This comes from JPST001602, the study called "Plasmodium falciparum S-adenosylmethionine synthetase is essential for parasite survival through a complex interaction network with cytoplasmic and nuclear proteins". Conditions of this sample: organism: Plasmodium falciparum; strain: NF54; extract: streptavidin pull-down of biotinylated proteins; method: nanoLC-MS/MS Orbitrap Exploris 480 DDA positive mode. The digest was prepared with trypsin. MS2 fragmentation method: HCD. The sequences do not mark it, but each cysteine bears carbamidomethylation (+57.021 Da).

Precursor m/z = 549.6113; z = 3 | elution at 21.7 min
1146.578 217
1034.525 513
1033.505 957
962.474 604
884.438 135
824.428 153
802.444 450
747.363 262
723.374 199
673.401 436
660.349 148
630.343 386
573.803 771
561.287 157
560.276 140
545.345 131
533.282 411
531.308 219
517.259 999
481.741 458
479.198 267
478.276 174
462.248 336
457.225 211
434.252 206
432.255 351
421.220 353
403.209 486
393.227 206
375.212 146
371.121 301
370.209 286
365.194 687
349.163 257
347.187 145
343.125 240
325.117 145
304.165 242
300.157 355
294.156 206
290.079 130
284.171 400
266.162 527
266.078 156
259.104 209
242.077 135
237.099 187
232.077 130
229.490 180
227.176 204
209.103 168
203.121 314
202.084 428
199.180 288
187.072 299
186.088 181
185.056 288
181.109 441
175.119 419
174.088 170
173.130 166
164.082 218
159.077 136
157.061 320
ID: SNGELLACEQIKER
P(correct): 0.99
Mods: only the fixed ones | Theoretical neutral mass: 1645.8094 Da | Matched intensity: 49% | Order not shown by the fragments: S1-N2
Annotation: 175.12 [y1], 304.17 [y2], 432.26 [y3], 545.35 [y4], 673.40 [y5], 802.44 [y6], 962.47 [y7], 481.74 [y7++], 1033.51 [y8], 517.26 [y8++], 573.80 [y9++], 630.34 [y10++], 723.37 [y12++], 202.08 [b2], 259.10 [b3], 185.06 [b2-NH3], 242.08 [b3-NH3], 371.12 [b4-NH3], 174.09 [a2], 159.08 [int GE-CO], 187.07 [int GE], 199.18 [int LL-CO], 227.18 [int LL], 232.08 [int AC], 290.08 [int CE], 300.16 [int GEL]